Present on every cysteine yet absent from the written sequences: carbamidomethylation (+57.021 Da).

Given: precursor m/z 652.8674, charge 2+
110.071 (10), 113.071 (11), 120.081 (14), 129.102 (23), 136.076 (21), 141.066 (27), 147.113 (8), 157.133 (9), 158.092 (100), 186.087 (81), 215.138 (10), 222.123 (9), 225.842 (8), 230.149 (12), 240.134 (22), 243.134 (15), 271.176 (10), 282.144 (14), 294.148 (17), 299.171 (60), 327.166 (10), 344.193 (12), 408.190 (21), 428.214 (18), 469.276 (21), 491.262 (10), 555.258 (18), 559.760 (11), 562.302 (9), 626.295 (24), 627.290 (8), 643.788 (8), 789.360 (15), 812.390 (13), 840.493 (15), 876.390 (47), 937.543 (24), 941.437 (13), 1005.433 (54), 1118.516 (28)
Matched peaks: -
Leading candidate: unassigned
Measured neutral mass: 1303.720 Da

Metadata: Biological source: Homo sapiens. The digestion used trypsin. MS/MS on Q Exactive, fragmentation by HCD.